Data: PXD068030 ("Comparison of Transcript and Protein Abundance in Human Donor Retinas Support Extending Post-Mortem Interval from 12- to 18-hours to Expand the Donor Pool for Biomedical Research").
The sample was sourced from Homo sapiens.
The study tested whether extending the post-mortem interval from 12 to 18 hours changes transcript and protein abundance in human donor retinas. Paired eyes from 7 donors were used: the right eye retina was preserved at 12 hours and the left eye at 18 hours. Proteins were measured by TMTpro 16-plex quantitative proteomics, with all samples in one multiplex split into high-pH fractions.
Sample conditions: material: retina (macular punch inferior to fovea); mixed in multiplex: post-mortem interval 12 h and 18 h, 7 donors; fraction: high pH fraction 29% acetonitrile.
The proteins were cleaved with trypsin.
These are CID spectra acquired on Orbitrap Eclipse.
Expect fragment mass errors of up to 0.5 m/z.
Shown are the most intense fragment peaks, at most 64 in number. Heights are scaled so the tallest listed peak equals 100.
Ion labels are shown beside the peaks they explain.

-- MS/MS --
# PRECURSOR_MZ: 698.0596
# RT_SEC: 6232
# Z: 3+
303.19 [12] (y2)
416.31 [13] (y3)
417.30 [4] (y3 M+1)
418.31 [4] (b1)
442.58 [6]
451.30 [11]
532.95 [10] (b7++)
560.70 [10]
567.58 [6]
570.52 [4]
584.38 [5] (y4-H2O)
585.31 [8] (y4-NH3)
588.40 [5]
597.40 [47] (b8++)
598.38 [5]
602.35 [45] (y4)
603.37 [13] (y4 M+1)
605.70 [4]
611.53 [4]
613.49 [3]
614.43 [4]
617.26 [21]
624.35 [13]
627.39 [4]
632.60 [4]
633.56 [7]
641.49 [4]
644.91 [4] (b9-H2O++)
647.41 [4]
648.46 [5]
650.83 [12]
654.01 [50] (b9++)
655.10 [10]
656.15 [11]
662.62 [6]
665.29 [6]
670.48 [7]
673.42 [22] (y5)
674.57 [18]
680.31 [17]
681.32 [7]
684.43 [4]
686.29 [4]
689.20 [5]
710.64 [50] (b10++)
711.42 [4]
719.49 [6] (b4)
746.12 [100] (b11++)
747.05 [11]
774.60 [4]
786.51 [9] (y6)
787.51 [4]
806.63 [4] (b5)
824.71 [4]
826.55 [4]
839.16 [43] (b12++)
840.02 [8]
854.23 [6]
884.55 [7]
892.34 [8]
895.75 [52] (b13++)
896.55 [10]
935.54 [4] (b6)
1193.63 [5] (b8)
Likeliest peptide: (tmtpro)-LTSLSEEELLAWLQR
ID confidence: 0.90
Chemical formula: C88[13C]7H155N21[15N]2O29
Theoretical neutral mass: 2091.1537 Da
Mass error: +1.6 ppm
Explained intensity: 63%
Backbone bonds with an ion: 11 of 14
Source protein: Retinol-binding protein 3 (RBP3, P10745)
Residues: 105-119
Peptide ends: one end was not made by the enzyme
Order not shown by the fragments: T2-L4, Q14-R15